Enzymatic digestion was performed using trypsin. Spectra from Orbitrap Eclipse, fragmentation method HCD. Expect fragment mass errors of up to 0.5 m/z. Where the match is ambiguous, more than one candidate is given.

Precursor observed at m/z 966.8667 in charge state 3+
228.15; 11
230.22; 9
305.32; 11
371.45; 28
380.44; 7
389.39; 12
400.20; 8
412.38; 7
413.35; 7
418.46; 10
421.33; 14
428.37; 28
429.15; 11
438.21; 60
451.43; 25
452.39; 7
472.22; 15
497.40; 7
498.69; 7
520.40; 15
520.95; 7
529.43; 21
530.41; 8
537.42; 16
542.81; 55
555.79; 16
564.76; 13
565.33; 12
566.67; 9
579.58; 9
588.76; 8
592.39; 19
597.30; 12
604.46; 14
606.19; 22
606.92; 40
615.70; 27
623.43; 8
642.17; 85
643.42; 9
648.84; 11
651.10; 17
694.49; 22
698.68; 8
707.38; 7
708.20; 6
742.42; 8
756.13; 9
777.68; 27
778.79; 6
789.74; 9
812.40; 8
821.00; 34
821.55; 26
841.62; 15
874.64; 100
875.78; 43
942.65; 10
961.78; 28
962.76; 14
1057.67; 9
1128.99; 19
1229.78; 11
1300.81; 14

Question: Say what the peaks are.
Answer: {"y1+": 451.43, "y2+": 579.58, "y4+": 777.68, "y4++": 389.39, "y5+": 874.64, "y5++": 438.21, "y6+": 961.78, "b3+": 566.67, "b4+": 623.43, "b5+": 694.49, "b6+": 841.62, "b7+": 942.65, "b8+": 1057.67, "b10+": 1229.78, "b11+": 1300.81, "b11++": 651.10, "b12++": 707.38, "b14++": 821.00, "b11-H2O++": 642.17, "b12-H2O++": 698.68, "y1+ iso1": 452.39, "y4+ iso1": 778.79, "y5+ iso1": 875.78, "y6+ iso1": 962.76}

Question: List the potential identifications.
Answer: (+304.21)-GFGGAM(+15.99)TDATALNILALSPPTQK(+304.21), probability 99%

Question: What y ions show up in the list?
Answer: y1, y2, y4, y5 and y6.

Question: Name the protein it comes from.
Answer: Lysosomal acid glucosylceramidase (Gba1, P17439), residues 99 to 121.

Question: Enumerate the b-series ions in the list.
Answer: b3, b4, b5, b6, b7, b8, b10, b11, b12 and b14.